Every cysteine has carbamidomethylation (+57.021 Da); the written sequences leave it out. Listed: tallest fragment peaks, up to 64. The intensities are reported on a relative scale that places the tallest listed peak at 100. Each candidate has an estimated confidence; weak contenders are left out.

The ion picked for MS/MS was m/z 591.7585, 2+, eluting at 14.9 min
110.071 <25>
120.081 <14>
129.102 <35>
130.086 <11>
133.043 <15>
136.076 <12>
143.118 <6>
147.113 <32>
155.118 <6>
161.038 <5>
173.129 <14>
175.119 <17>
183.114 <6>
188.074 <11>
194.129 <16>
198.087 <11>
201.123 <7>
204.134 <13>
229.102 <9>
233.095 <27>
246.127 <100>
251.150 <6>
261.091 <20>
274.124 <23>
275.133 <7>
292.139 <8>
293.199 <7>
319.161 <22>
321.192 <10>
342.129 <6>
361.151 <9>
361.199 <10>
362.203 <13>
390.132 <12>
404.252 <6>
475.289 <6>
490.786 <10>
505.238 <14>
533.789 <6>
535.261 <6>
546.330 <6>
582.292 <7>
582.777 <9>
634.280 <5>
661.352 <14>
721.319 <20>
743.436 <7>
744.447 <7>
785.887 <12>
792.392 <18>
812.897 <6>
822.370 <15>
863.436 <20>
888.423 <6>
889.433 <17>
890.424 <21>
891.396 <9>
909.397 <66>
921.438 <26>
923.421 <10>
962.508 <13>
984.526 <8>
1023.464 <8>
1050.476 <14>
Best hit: CLSTSEWN[Deamidated]GK
Certainty: confident, 99%
Modified residues: deamidation on N8 | Chemical formula: C49H75N13O19S | Mass error: +0.1 ppm | Explained intensity: 42% | Observed mass: 1181.502 Da
Labelled peaks: 246.127 -> a2+; 909.397 -> y8+; 129.102 -> y1-H2O+; 147.113 -> y1+; 274.124 -> b2+; 319.161 -> y3+; 721.319 -> y6+; 133.043 -> a1+; 822.370 -> y7+; 505.238 -> y4+; 204.134 -> y2+; 130.086 -> y1-NH3+; 361.151 -> b3+; 891.396 -> y8-H2O+; 634.280 -> y5+

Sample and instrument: Sampled organism(s): Scophthalmus maximus. The peptides come from proteins digested with trypsin. Measured on Q Exactive HF (HCD).